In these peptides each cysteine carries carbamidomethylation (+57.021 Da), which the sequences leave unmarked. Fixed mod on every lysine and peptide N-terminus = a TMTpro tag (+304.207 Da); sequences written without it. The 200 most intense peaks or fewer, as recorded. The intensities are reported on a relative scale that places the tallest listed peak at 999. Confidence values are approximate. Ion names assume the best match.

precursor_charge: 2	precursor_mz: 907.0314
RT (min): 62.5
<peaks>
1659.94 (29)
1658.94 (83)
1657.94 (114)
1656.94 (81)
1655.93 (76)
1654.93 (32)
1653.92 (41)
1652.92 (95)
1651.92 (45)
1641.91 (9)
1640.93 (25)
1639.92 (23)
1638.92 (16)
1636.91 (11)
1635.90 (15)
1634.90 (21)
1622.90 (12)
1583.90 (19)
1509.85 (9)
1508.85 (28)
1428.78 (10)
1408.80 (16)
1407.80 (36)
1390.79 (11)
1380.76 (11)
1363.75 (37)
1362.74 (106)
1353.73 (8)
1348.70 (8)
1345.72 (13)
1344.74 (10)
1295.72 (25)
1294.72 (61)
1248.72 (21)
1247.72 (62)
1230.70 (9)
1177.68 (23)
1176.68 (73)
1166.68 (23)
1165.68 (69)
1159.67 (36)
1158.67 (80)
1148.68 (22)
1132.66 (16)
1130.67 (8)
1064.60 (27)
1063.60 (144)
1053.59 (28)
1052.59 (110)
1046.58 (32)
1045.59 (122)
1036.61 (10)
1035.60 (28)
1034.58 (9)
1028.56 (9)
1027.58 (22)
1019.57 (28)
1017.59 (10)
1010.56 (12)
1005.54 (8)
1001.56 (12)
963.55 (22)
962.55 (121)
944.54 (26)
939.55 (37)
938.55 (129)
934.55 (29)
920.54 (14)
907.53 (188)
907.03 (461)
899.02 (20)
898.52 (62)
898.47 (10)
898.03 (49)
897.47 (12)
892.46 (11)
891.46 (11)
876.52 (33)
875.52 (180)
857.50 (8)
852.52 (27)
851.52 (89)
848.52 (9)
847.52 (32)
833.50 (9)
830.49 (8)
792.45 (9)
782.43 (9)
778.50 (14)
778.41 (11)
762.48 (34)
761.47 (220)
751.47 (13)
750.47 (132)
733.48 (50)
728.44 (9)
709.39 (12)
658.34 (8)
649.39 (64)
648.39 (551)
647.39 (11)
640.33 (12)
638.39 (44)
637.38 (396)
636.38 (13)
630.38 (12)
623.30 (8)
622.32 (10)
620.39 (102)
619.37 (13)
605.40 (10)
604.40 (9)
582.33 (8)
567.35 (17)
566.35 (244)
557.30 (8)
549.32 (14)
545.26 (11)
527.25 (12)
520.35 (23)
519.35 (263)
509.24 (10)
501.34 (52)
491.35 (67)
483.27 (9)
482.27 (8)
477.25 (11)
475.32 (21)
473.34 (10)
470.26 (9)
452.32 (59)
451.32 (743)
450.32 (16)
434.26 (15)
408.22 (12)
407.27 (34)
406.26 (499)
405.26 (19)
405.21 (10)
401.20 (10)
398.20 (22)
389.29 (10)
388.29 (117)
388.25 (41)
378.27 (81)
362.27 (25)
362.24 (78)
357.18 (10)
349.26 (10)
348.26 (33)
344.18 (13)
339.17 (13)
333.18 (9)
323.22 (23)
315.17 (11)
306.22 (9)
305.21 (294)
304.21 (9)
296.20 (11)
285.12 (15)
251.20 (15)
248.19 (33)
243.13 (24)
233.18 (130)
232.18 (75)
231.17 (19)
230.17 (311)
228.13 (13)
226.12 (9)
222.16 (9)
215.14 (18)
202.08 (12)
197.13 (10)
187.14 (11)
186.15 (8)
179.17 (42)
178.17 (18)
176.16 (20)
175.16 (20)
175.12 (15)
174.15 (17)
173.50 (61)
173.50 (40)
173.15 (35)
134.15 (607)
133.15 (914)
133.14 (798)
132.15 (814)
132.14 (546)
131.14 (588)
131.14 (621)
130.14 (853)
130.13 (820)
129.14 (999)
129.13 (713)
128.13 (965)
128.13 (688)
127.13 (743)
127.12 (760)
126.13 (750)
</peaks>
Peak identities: y1 +K (451.32); y2 +D (566.35); y3 +A (637.38); y4 +I (750.47); y5 +T (851.52); y6 +S (938.55); y7 +N (1052.59); y8 +L (1165.68); y9 +E (1294.72); y10 +I (1407.80); b1 +T (406.26); b2 +I (519.35); b3 +E (648.39); b4 +L (761.47); b5 +N (875.52); b6 +S (962.55); b7 +T (1063.60); b8 +I (1176.68); b9 +A (1247.72); b10 +D (1362.74); y2-17 (549.32); y3-18 (619.37); y5-18 (833.50); y6-18 (920.54); y7-18 (1034.58); y10-17 (1390.79); b2-18 (501.34); b3-18 (630.38); b5-18 (857.50); b6-18 (944.54); b7-18 (1045.59); b8-18 (1158.67); b9-17 (1230.70); b10-18 (1344.74); b10-17 (1345.72); a1 (378.27); a2 (491.35); a3 (620.39); a4 (733.48); a5 (847.52); a6 (934.55); a7 (1035.60); a8 (1148.68); precursor-18^2+ (898.03); precursor-17^2+ (898.52); precursor^2+ (907.03); internal-TI-28 (187.14); internal-TI-18 (197.13); internal-NS (202.08); internal-TI (215.14); internal-LN (228.13); internal-IE (243.13); internal-LNS (315.17); internal-ELN-18 (339.17); internal-ELN (357.18); internal-TIAD (401.20); internal-IELN (470.26); intact tag (305.21); reporter (126.13); reporter (127.12); reporter (127.13); reporter (128.13); reporter (128.13); reporter (129.13); reporter (129.14); reporter (130.13); reporter (130.14); reporter (131.14); reporter (131.14); reporter (132.14); reporter (132.15); reporter (133.14); reporter (133.15); reporter (134.15); intact tag iso1 (306.22); b1 iso1 (407.27); y1 iso1 (452.32); b2 iso1 (520.35); y2 iso1 (567.35); y3 iso1 (638.39); b3 iso1 (649.39); y4 iso1 (751.47); b4 iso1 (762.48); a5 iso1 (848.52); y5 iso1 (852.52); b5 iso1 (876.52); precursor-17^2+ iso1 (899.02); precursor^2+ iso1 (907.53); y6 iso1 (939.55); b6 iso1 (963.55); a7 iso1 (1036.61); b7-18 iso1 (1046.58); y7 iso1 (1053.59); b7 iso1 (1064.60); b8-18 iso1 (1159.67); y8 iso1 (1166.68); b8 iso1 (1177.68); b9 iso1 (1248.72); y9 iso1 (1295.72); b10 iso1 (1363.75); y10 iso1 (1408.80)
Possible identities:
- TIELNSTIADK	99%
Modified residues: only the fixed ones
Chemical formula: C67[13C]14H139N15[15N]4O26
Calculated monoisotopic mass: 1812.0490 Da
Precursor error: -0.4 ppm
Bond coverage: 10 of 10
Source protein: Protein piccolo (Pclo, Q9JKS6)
Protein positions: 1616-1626
Organism: Rattus norvegicus
Measured neutral mass: 1812.048 Da

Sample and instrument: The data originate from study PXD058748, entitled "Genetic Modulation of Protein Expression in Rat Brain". Sample from Rattus norvegicus. Digested with trypsin. Fragmentation was carried out by HCD, with Orbitrap Fusion as the instrument.